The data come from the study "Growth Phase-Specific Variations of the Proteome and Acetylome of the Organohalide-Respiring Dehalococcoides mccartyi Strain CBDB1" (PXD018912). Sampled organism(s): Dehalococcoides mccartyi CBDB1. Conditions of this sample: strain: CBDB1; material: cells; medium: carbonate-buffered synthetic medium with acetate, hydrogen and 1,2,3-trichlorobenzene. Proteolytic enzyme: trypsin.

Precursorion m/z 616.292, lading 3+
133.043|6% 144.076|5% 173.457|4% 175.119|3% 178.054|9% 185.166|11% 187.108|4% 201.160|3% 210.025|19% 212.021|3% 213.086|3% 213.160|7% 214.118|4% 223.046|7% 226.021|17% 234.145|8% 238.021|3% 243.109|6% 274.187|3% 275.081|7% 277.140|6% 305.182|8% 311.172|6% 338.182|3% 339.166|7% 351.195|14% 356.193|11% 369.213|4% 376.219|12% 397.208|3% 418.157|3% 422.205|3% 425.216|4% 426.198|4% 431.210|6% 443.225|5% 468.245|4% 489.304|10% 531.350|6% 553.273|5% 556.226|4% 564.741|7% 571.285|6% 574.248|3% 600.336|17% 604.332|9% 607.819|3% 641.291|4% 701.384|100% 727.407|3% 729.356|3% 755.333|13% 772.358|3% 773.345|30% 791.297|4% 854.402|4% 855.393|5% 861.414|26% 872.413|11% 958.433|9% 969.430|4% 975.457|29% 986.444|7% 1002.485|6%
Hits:
#1 QNISQSDVNC[+57.0215]PDLAASK - near certain
Formula: C74H123N23O30S
Matched intensity: 68%
Cleavages seen: 13 of 16
From protein: Chorismate synthase (aroC, Q3ZZI6)
Residues: 174-190
Protein's organism: Dehalococcoides mccartyi
Precursor neutral mass: 1845.854 Da
Ion assignments: y7 at 701.384, b7 at 773.345, y9 at 975.457, y8 at 861.414, y7²⁺ at 351.195, b7-H2O at 755.333, y4 at 376.219, b3 at 356.193, b8 at 872.413, y5 at 489.304, y9-NH3 at 958.433, y6 at 604.332, y3 at 305.182, y2 at 234.145, int(NC[+57.0215]) at 275.081, b3-NH3 at 339.166, b5 at 571.285, b2 at 243.109, y8²⁺ at 431.210, immonium C(cam) at 133.043, b5-H2O at 553.273, b4 at 443.225, b8-NH3 at 855.393, int(PDLAA) at 468.245, int(VN) at 214.118, b4-NH3 at 426.198, b8-H2O at 854.402, b4-H2O at 425.216, b6-NH3 at 641.291, b9-NH3 at 969.430, int(SQSD) at 418.157, y8-H2O²⁺ at 422.205, int(PDLA) at 397.208, b3-H2O at 338.182, int(PD) at 213.086